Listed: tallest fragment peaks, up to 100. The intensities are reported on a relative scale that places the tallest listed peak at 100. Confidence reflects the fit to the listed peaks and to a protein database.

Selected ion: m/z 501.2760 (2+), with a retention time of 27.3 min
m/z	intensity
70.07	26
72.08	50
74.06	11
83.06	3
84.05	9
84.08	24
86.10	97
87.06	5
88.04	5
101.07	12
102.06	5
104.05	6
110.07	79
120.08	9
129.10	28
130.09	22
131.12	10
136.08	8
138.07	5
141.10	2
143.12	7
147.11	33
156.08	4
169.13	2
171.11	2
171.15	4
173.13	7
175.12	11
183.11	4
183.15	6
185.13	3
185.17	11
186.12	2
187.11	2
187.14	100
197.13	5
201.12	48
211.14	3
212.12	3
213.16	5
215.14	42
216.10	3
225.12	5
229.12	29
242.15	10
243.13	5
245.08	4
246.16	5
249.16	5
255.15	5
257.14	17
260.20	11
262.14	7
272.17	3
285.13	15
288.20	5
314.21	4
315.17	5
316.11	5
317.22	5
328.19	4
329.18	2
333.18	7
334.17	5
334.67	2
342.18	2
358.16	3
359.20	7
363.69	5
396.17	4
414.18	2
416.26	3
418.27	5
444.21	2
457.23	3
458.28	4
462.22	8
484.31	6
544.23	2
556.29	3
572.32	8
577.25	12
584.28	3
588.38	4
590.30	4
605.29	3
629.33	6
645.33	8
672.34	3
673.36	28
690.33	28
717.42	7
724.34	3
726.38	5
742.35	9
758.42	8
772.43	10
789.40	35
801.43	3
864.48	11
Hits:
- HFEGLTGIK	99%
PTMs: none
Error: +3.3 ppm
Intensity explained: 41%
Bond coverage: 7 of 8
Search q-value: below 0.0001
Measured neutral mass: 1000.537 Da
Residues whose order the peaks leave open: G4-L5
Peak labels: {"imm(T)": 74.06, "imm(E-H2O)": 84.05, "imm(K-NH3)": 84.08, "imm(L/I)": 86.10, "imm(E)": 102.06, "imm(H)": 110.07, "imm(F)": 120.08, "y1-H2O": 129.10, "y1-NH3": 130.09, "y1": 147.11, "y4-NH3^2": 201.12, "a2": 257.14, "y2": 260.20, "b2": 285.13, "y3": 317.22, "internal-GLTG": 329.18, "b6-H2O^2": 334.17, "b3-H2O": 396.17, "b3": 414.18, "y4": 418.27, "a5": 556.29, "b5": 584.28, "y6": 588.38, "y7": 717.42, "b7-H2O": 724.34, "b7": 742.35, "y8": 864.48}
Probably mixed in: TLVLDEADK, charge 2, m/z 502.27; its peaks: b2 215.14, y2 262.14, b3 314.21, y3 333.18, y4 462.22, y5 577.25, y6 690.33, y7 789.40

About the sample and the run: Apparently 1 µg total protein injected on a Q Exactive with a 12 cm column at room temperature; acetic acid may have been used in extraction. The proteins were cleaved with trypsin. These are HCD spectra.